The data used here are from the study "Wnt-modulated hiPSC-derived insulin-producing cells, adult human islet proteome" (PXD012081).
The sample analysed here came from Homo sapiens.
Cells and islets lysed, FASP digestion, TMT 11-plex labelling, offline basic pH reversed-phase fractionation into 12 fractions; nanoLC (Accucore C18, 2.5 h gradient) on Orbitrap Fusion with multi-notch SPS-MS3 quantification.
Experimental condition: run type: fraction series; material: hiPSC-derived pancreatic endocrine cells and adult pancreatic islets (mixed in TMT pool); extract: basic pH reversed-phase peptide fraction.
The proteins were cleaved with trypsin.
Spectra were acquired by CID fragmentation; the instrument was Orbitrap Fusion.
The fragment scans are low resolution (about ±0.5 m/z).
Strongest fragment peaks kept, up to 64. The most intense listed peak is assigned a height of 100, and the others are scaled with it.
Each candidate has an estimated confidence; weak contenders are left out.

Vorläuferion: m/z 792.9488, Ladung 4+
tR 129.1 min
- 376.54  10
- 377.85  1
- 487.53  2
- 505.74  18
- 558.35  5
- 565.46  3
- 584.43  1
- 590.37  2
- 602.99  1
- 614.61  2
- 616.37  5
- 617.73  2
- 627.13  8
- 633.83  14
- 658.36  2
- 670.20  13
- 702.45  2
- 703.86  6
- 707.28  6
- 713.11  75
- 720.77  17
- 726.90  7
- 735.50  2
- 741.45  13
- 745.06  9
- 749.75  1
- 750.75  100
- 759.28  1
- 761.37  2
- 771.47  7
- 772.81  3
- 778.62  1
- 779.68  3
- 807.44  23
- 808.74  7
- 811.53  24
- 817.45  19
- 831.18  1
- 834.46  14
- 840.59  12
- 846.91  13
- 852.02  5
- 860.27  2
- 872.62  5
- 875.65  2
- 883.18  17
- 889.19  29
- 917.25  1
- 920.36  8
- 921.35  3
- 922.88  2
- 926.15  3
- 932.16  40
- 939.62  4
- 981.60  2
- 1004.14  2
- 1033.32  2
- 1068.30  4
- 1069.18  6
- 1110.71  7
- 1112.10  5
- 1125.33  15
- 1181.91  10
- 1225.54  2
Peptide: [+229.1629]-LK[+229.1629]EGLDISHLQGQEELLSSQEK[+229.1629] [99%]
Calculated monoisotopic mass: 3167.7646 Da
Share of listed intensity explained: 62%
Backbone bonds with an ion: 9 of 21
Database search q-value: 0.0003
Source protein: Solute carrier family 12 member 2 (SLC12A2, P55011)
Residues: 922-943
Peak annotations: 750.75: b16(3+) | 713.11: b15(3+) | 932.16: b21(3+) | 889.19: b20(3+) | 807.44: y5 | 817.45: b18(3+) | 505.74: y2 | 720.77: y4 | 1125.33: b16(2+) | 633.83: y3 | 670.20: b14(3+) | 1181.91: b17(2+) | 376.54: y1 | 726.90: b9(2+) | 1225.54: b18(2+)